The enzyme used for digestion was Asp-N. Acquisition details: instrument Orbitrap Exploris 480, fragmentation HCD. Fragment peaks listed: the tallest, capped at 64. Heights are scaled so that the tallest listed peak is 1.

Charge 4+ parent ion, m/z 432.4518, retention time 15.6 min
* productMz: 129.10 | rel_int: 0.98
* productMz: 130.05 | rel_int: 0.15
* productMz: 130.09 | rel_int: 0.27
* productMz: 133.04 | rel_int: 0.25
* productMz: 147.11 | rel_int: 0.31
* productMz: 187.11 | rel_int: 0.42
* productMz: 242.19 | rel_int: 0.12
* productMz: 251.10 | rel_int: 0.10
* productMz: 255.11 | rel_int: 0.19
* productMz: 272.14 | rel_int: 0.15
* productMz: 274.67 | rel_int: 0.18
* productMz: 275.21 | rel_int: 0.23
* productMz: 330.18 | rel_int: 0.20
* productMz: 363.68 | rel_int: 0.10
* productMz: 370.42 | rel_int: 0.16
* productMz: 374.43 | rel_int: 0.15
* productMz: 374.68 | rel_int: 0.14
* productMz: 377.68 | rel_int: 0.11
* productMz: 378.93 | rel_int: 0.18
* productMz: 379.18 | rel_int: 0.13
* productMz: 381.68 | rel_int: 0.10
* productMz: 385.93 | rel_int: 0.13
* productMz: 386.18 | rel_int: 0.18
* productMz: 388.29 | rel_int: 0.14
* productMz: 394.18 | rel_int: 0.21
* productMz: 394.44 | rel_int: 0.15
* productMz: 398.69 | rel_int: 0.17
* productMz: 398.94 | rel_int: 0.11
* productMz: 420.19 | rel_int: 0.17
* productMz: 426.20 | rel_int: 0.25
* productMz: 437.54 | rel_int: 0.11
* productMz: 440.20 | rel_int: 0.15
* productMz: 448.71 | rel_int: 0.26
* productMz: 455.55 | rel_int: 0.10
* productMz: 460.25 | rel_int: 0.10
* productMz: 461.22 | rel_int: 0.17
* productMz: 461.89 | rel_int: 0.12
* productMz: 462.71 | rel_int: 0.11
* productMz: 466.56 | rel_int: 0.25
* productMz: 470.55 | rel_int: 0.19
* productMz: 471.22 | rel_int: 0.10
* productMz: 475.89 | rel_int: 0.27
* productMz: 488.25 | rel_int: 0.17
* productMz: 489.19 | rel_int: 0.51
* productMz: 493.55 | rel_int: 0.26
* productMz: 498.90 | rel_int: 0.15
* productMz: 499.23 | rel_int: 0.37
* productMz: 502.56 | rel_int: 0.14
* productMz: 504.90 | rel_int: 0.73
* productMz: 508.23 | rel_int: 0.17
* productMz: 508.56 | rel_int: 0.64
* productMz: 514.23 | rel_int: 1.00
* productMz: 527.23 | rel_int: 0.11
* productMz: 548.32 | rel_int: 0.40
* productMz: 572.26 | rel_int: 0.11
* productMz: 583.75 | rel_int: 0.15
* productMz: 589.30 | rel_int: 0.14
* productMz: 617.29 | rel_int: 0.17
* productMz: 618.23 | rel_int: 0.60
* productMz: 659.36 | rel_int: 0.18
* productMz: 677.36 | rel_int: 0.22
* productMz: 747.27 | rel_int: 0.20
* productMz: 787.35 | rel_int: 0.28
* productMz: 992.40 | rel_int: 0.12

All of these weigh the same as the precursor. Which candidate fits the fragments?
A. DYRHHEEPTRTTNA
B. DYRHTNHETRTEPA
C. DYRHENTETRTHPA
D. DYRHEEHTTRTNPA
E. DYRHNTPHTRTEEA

B, DYRHTNHETRTEPA. Tally of matched b and y ions: 2 for A, 9 for B, 3 for C, 5 for D and 3 for E.

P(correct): 99%
Peak annotations: 187.11 (y(2)); 251.10 (a(2)); 394.18 (b(6)^2); 437.54 (b(10)^3); 462.71 (b(7)^2); 471.22 (b(11)^3); 514.23 (b(12)^3); 527.23 (b(8)^2); 572.26 (b(4)); 787.35 (b(6))